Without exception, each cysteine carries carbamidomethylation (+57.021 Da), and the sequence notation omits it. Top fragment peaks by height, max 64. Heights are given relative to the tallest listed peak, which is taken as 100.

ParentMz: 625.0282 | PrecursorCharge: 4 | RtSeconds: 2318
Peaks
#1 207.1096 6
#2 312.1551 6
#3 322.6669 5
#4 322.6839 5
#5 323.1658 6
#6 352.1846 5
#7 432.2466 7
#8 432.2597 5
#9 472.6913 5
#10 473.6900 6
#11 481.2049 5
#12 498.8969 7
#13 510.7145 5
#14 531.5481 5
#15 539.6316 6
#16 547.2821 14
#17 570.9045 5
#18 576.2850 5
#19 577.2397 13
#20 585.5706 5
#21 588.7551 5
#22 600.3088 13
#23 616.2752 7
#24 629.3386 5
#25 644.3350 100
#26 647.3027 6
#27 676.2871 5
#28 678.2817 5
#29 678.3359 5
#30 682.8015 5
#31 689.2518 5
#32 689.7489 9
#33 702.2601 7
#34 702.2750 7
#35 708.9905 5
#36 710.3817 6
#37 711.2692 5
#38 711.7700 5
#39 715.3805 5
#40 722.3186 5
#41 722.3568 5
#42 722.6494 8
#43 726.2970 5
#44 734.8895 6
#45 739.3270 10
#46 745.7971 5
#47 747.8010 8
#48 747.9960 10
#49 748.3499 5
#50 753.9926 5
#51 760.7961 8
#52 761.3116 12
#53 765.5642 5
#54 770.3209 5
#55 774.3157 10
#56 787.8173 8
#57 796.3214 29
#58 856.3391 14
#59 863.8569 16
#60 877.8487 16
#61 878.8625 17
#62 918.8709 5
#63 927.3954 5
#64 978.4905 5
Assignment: THIQDNHDGTYTVAYVPDVTGR with a calcium ion in place of two protons (+37.947 Da) (unlocalised) (0.40)
Neutral mass: 2496.084 Da
Fragment ions: internal VPD 312.1551; y(6)++ 322.6669; y(4) 432.2597; y(5) 547.2821; b(15)+++ 585.5706; y(6) 644.3350; b(12)-H2O++ 702.2750; b(12)++ 711.2692; b(12)++ isotope 711.7700; b(19)+++ 722.3186; b(19)+++ isotope 722.6494; b(13)++ 760.7961; b(14)-NH3++ 787.8173; b(14)++ 796.3214; b(15)++ 877.8487; b(16)-NH3++ 918.8709; b(16)++ 927.3954

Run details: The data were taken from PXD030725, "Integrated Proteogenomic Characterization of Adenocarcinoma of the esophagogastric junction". The sample is from Homo sapiens. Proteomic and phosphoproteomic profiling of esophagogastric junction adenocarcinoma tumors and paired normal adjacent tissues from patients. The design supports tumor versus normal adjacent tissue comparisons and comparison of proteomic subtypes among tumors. Conditions of this sample: material: esophagogastric junction tissue. Proteins were digested with trypsin. The mass spectrometer used for acquisition was autoflex.